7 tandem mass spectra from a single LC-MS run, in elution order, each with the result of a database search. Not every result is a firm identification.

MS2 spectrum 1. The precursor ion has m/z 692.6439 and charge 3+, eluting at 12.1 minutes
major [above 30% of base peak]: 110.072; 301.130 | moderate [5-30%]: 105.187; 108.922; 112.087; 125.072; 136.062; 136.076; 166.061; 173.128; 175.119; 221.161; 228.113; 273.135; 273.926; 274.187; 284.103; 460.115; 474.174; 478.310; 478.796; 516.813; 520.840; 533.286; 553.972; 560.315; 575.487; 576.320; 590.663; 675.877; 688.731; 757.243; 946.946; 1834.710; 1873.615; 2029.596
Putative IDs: unidentified

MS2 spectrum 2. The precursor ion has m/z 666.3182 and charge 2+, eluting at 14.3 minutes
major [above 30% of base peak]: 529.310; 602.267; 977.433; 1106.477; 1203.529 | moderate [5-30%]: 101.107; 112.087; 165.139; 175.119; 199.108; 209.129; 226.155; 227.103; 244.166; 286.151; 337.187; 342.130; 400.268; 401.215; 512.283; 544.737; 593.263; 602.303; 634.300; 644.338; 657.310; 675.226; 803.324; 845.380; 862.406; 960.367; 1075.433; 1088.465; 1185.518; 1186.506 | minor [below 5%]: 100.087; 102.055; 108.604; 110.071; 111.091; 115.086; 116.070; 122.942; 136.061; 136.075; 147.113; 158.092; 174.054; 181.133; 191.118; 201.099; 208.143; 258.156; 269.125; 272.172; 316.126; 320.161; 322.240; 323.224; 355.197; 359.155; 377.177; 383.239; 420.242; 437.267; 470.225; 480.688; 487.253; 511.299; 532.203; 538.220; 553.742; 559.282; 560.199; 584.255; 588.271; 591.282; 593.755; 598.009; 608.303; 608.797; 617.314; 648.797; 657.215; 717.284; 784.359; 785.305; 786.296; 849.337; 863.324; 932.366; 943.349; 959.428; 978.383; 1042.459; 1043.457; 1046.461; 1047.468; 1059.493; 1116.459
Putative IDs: no reliable match

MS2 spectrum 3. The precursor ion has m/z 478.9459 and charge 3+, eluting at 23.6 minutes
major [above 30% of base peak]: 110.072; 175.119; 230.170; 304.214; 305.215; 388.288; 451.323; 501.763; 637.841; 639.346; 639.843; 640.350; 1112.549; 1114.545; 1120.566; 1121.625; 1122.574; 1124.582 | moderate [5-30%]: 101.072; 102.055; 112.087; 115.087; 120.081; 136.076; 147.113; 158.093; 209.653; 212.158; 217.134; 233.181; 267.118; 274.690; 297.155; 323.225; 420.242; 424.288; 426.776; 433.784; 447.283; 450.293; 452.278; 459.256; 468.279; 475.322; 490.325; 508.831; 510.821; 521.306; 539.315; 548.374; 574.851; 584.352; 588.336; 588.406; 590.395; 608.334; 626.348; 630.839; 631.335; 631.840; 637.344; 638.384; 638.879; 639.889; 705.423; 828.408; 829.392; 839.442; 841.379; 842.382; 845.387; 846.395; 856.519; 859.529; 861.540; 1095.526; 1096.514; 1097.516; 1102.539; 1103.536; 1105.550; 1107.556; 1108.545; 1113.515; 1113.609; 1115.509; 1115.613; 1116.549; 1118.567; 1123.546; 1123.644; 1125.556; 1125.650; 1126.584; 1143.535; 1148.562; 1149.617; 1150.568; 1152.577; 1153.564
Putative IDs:
1. [TMTpro]-FSSSDRK[TMTpro] (65%)
2. something else (35%)
Ions assigned: 451.323 y1 | 304.214 y2++ | 452.278 b1 | 539.315 b2 | 626.348 b3 | 828.408 b5 | 590.395 y2-NH3 | 705.423 y3-NH3 | 521.306 b2-H2O | 608.334 b3-H2O | 424.288 a1 | 112.087 imm(R-NH3) | 120.081 imm(F) | 305.215 cleaved tag

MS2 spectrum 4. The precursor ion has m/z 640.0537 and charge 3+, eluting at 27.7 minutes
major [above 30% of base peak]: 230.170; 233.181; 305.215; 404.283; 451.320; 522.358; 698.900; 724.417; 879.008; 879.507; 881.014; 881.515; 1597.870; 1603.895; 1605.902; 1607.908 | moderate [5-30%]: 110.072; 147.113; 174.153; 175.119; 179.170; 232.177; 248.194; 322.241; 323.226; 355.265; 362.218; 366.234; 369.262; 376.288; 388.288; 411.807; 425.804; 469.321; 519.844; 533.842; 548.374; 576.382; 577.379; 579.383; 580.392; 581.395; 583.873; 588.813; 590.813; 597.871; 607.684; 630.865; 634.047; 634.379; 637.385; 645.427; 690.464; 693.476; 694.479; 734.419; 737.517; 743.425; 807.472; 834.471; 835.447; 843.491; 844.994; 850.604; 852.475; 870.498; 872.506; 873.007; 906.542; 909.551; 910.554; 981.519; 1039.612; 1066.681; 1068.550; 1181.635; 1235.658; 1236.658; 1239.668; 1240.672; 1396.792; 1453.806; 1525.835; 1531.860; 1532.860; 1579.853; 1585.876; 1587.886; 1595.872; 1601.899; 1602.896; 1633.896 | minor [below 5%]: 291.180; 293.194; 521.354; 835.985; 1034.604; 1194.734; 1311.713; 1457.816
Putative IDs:
1. [TMTpro]-K[TMTpro]LQSEDSAK[TMTpro] (30%)
2. [TMTpro]-K[TMTpro]LQSESDAK[TMTpro] (10%)
3. something else (60%)
These differ by one swap of neighbours.
Ions assigned, assuming the first: 451.320 y1 | 522.358 y2 | 724.417 y4 | 1068.550 y7 | 1181.635 y8 | 737.517 b1 | 369.262 b1++ | 850.604 b2 | 425.804 b2++ | 1194.734 b5 | 597.871 b5++ | 1396.792 b7 | 698.900 b7++ | 734.419 b8++ | 835.447 y5-H2O | 634.047 precursor-H2O+++ | 634.379 precursor-NH3+++ | 305.215 cleaved tag

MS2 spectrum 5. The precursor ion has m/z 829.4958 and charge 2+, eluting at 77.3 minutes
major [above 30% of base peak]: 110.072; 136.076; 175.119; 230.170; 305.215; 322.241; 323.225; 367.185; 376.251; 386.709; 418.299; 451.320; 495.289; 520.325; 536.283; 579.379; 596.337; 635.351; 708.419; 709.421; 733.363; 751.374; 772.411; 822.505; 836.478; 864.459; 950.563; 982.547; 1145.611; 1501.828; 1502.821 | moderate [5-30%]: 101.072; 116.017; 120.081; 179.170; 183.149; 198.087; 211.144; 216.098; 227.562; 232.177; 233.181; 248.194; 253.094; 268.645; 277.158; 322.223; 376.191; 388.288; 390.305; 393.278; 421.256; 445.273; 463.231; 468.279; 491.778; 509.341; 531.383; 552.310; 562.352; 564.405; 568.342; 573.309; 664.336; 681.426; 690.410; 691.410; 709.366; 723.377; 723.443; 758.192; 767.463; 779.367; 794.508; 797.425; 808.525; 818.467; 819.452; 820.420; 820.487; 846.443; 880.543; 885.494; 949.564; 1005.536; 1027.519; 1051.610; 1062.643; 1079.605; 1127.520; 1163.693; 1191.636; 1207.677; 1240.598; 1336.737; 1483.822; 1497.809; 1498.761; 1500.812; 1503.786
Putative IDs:
1. [TMTpro]-YQLLQQEK[TMTpro] (40%)
2. [TMTpro]-YLQLQQEK[TMTpro] (20%)
3. [TMTpro]-YLQLQEQK[TMTpro] (10%)
4. something else (30%)
These differ by one swap of neighbours.
Ions assigned, assuming the first: 451.320 y1 | 708.419 y3 | 836.478 y4 | 949.564 y5 | 1062.643 y6 | 468.279 b1 | 596.337 b2 | 709.421 b3 | 822.505 b4 | 950.563 b5 | 562.352 y2-H2O | 690.410 y3-H2O | 818.467 y4-H2O | 819.452 y4-NH3 | 691.410 b3-H2O | 568.342 a2 | 681.426 a3 | 794.508 a4 | 820.487 precursor-H2O++ | 101.072 imm(Q) | 136.076 imm(Y) | 305.215 cleaved tag

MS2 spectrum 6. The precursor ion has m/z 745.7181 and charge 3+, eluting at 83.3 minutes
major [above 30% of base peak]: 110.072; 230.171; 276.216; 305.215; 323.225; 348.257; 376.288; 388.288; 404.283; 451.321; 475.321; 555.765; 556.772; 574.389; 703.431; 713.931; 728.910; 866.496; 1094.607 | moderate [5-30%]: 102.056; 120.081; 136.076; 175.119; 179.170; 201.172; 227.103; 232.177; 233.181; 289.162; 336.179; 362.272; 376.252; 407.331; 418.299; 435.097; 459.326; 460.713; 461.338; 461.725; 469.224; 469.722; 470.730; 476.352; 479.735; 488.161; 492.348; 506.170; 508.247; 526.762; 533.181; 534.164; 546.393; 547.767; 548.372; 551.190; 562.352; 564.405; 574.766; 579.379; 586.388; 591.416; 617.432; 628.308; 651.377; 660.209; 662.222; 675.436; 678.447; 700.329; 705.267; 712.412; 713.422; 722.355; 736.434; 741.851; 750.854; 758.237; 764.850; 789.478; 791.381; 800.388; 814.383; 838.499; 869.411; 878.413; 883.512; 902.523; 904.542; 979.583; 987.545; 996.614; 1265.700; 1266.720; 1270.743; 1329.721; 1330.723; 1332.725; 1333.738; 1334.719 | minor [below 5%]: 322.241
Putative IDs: unidentified

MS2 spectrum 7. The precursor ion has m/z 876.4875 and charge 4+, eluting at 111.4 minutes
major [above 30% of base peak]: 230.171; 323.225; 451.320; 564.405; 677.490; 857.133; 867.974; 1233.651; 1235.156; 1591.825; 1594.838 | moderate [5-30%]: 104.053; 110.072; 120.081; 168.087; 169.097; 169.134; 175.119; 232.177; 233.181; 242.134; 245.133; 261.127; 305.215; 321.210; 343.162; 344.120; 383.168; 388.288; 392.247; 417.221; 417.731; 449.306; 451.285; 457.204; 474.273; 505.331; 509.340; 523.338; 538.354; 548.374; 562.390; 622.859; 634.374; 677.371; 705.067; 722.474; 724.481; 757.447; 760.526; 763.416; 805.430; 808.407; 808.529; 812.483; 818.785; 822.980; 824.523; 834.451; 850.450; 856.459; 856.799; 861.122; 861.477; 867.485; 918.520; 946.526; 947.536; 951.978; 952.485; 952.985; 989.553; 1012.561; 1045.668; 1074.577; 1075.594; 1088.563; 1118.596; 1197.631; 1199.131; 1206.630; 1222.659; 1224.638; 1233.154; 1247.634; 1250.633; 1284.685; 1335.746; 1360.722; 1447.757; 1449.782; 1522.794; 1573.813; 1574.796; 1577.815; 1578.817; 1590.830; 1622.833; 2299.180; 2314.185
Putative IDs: none found

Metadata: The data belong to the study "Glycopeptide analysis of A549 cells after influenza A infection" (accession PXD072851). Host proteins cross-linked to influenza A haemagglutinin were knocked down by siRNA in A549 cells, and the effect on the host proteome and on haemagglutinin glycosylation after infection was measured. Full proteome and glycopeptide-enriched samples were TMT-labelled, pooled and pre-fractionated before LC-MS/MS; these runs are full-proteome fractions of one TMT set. Cells lysed in strong lysis buffer, trypsin digestion, TMT labelling, glycopeptide enrichment with phenylboronic acid beads (glyco proteome), off-line pre-fractionation, nano-LC-MS/MS on Orbitrap (Q Exactive Plus / Exploris 480). Experimental condition: organism: Homo sapiens; influenza A virus; strain: A549; material: cells; fraction: F13. The proteins underwent trypsin digestion. Fragmentation was carried out by HCD.